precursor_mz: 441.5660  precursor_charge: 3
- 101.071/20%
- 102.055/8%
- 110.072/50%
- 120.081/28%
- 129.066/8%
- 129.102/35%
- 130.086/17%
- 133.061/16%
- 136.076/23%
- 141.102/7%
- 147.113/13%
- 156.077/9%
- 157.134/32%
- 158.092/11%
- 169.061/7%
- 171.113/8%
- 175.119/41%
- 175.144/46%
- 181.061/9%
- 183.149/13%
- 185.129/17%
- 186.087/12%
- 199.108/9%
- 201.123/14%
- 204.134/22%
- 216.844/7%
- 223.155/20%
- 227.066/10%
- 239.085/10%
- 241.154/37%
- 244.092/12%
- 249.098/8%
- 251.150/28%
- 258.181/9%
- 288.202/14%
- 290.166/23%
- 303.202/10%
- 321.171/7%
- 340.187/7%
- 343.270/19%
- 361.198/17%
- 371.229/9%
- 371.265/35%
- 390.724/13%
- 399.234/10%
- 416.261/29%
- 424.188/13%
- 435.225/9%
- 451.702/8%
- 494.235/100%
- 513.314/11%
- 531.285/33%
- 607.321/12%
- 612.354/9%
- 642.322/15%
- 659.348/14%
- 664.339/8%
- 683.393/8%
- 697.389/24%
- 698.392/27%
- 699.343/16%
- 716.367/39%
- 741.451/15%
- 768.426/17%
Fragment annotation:
175.119 → y1
288.202 → y2
416.261 → y3
531.285 → y4
659.348 → y5
716.367 → y6
251.150 → b2
494.235 → b4
607.321 → b5
664.339 → b6
158.092 → y1-NH3
399.234 → y3-NH3
642.322 → y5-NH3
321.171 → y5-H2O++
699.343 → y6-NH3
361.198 → b3-H2O
223.155 → a2
101.071 → immonium Q
110.072 → immonium H
Best match: HIQDIGQDQLR
Certainty: 99%
Precursor error: +1.7 ppm | Bond coverage: 8 of 10 | Protein: Conserved protein (Rv0466, O53751) | Residues: 43-53 | Taxon: Mycobacterium tuberculosis | Observed mass: 1321.676 Da

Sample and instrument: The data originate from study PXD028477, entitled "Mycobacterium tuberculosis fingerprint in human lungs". Organisms in this study: Homo sapiens and Mycobacterium tuberculosis H37Rv. Sample details: material: exhaled breath condensate; extract: total protein, trypsin digest. Peptides were generated by digestion with trypsin. Which instrument? Q Exactive HF-X.